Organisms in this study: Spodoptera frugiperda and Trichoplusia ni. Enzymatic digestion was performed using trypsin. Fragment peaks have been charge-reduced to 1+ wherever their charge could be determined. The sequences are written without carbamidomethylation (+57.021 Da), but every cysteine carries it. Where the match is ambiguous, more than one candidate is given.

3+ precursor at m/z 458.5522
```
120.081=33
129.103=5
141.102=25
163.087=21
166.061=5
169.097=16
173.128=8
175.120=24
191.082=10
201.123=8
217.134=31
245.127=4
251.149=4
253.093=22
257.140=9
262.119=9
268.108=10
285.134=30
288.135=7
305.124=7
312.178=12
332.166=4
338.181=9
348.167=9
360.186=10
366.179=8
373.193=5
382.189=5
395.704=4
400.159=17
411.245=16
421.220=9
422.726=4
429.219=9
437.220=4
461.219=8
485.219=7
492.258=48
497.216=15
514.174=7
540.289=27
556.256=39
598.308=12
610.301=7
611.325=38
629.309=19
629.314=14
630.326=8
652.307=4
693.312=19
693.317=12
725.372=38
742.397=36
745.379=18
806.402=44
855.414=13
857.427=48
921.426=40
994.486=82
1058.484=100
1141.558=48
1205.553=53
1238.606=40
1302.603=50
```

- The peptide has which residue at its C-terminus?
  Arginine (R)

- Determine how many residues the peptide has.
  Length: 11 residues.

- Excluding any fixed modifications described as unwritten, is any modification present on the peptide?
  Yes, the peptide bears oxidation on M9.

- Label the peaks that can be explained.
  y1 +R at 175.120 | y2 +Y at 338.181 | y3 +M[Oxidation] at 485.219 | y4 +A at 556.256 | y5 +H at 693.312 | y6 +L at 806.402 | y7 +D at 921.426 | y7^2 at 461.219 | y8 +H at 1058.484 | y9 +F at 1205.553 | y10 +P at 1302.603 | b2 +AP at 169.097 | y3-64 at 421.220 | y4-64 at 492.258 | y5-64 at 629.314 | y6-64 at 742.397 | y7-64 at 857.427 | y7-64^2 at 429.219 | y8-64 at 994.486 | y9-64 at 1141.558 | y10-64 at 1238.606 | b6-18^2 at 332.166 | a2 at 141.102 | prec-64^3 at 437.220 | HDL internal at 366.179 | PFH internal at 382.189 | FHD internal at 400.159 | PFHD internal at 497.216 | PFHDL internal at 610.301 | imm(F) at 120.081

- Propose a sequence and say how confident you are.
  - APFHDLHAM[Oxidation]YR - 99%